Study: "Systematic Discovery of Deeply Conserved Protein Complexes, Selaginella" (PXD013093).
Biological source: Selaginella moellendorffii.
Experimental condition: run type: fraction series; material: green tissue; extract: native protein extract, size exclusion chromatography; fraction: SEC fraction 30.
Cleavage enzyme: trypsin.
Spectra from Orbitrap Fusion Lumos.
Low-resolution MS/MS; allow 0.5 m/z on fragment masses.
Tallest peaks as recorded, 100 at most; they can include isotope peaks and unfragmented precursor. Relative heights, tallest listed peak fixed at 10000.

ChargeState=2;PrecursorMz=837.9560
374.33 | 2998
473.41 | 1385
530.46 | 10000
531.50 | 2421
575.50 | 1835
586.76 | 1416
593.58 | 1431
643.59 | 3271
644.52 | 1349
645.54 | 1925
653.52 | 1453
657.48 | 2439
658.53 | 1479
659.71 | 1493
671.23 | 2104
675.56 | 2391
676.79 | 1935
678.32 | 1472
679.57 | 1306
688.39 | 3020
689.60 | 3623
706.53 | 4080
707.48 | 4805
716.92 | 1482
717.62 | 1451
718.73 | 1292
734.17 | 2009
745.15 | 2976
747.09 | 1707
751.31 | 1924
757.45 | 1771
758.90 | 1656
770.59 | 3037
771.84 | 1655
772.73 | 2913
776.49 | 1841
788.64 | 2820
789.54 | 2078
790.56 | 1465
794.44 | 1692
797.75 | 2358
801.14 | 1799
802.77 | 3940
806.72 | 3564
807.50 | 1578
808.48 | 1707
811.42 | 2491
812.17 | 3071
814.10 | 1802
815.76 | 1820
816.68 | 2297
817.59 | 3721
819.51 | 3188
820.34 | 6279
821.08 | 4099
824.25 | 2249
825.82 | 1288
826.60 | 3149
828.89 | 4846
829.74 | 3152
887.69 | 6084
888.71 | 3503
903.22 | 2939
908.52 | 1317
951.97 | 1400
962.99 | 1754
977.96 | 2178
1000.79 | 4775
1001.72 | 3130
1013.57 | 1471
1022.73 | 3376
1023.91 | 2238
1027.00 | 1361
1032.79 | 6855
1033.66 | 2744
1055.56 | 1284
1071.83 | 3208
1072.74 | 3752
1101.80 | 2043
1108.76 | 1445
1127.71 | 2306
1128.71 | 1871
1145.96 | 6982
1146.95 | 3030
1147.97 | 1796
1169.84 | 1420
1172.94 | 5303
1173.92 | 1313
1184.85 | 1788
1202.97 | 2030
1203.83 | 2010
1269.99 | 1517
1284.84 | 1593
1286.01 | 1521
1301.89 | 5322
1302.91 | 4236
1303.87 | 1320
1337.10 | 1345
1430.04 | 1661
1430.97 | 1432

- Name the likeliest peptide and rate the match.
  EIFLTALDELGVQAR
Reliability: 99%

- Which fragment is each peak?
  374.33 is y3, 473.41 is y4, 530.46 is y5, 643.59 is y6, 772.73 is y7, 887.69 is y8, 1000.79 is y9, 1071.83 is y10, 1172.94 is y11, 675.56 is b6, 788.64 is b7, 1032.79 is b9, 1145.96 is b10, 1202.97 is b11, 1301.89 is b12, 1430.04 is b13, 1184.85 is b11-18, 828.89 is precursor-18^2, 531.50 is y5 M+1, 644.52 is y6 M+1, 888.71 is y8 M+1, 1001.72 is y9 M+1, 1033.66 is b9 M+1, 1146.95 is b10 M+1, 1173.92 is y11 M+1, 1302.91 is b12 M+1, 1430.97 is b13 M+1

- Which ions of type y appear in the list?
  y3, y4, y5, y6, y7, y8, y9, y10 and y11.

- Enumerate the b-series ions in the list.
  b6, b7, b9, b10, b11, b12 and b13.

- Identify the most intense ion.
  The signal at m/z 530.46 corresponds to y5, namely the last 5 residues (GVQAR), charge 1+.